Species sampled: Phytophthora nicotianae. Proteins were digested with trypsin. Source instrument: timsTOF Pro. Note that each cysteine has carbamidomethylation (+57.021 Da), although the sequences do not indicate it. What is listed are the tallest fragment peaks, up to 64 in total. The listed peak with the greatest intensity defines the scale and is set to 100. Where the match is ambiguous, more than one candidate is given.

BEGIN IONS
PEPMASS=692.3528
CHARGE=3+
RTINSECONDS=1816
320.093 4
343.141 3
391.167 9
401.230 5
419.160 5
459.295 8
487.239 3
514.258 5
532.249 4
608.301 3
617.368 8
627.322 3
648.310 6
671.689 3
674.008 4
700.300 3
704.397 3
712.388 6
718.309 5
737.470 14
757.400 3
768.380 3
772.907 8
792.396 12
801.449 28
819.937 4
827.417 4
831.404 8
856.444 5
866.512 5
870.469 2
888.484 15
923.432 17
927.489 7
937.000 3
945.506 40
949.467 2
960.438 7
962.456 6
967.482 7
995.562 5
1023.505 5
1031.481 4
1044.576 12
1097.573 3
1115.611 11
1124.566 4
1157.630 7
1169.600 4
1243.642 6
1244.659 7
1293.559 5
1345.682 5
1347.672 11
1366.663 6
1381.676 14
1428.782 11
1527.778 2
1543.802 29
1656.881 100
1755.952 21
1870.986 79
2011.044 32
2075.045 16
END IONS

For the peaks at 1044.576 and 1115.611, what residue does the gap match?
The spacing comes out at 71.035. That corresponds to alanine (A), residue mass 71.037.

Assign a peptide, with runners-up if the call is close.
GM(+15.99)DVLDAIEAVGSPSGTPSKK
Match probability: 0.99

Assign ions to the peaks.
320.093 is b3 | 391.167 is a4 | 401.230 is y8^2 | 419.160 is b4 | 459.295 is y4 | 532.249 is b5 | 617.368 is y6 | 700.300 is b7-18 | 704.397 is y7 | 718.309 is b7 | 801.449 is y8 | 819.937 is y17-18^2 | 831.404 is b8 | 870.469 is y9-18 | 888.484 is y9 | 927.489 is y10-18 | 945.506 is y10 | 960.438 is b9 | 967.482 is b10-64 | 1031.481 is b10 | 1044.576 is y11 | 1115.611 is y12 | 1244.659 is y13 | 1428.782 is y15 | 1543.802 is y16 | 1656.881 is y17 | 1755.952 is y18 | 1870.986 is y19 | 2075.045 is prec

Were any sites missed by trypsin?
Total missed: 1 (after K20).

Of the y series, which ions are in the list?
y4, y6, y7, y8, y9, y10, y11, y12, y13, y15, y16, y17, y18 and y19.

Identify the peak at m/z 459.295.
Ion y4 is the peak at m/z 459.295: the last 4 residues (PSKK), charge 1+.